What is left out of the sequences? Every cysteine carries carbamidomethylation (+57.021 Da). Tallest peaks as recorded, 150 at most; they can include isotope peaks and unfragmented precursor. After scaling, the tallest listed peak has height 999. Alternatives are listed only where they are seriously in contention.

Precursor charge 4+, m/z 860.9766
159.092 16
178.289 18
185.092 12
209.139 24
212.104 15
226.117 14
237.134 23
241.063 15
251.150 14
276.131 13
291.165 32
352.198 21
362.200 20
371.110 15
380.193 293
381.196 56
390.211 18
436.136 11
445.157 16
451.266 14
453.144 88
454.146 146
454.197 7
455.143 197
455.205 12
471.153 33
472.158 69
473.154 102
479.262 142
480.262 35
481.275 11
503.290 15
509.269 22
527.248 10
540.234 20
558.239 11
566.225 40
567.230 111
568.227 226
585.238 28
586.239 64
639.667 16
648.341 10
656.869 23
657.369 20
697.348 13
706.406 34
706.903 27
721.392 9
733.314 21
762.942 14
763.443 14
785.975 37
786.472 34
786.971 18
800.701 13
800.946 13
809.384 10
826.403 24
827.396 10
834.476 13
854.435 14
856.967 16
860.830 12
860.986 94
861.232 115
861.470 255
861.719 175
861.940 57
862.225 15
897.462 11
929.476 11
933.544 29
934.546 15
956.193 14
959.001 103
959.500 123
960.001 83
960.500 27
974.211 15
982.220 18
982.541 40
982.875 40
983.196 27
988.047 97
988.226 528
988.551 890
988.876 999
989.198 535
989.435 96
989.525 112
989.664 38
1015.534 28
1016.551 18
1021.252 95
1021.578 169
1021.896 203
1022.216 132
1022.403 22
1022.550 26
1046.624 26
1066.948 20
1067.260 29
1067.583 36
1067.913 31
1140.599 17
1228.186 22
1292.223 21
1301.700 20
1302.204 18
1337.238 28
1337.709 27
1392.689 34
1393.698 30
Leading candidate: (+27.99)-TIHVPAGRPIELVIPITGRPPPTASWFFAGSK (30%)
Observed mass: 3439.877 Da
Peaks accounted for: 159.092 = W immonium | 226.117 = PAG internal | 276.131 = FAG internal | 291.165 = y(3) | 352.198 = a(3) | 362.200 = y(4) | 380.193 = b(3) | 381.196 = b(3) isotope | 451.266 = a(4) | 479.262 = b(4) | 480.262 = b(4) isotope | 509.269 = y(5) | 639.667 = y(18)^3+ | 656.869 = b(12)^2+ | 657.369 = b(12)^2+ isotope | 706.406 = b(13)^2+ | 706.903 = b(13)^2+ isotope | 762.942 = b(14)^2+ | 763.443 = b(14)^2+ isotope | 959.001 = y(18)^2+ | 959.500 = y(18)^2+ isotope | 960.001 = y(18)^2+ 2nd isotope | 960.500 = y(18)^2+ 3rd isotope | 988.226 = y(28)^3+ | 1015.534 = y(19)^2+ | 1021.252 = y(29)^3+ | 1021.578 = y(29)^3+ isotope | 1392.689 = y(13) | 1393.698 = y(13) isotope

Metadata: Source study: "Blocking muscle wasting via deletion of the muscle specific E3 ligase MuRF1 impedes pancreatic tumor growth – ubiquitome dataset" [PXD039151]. Origin (species): Mus musculus. Sample details: material: tibialis anterior muscle (pooled); extract: diGly (K-ε-GG) ubiquitin remnant peptide enrichment. Protease used: trypsin. Measured on Orbitrap Fusion Lumos (HCD).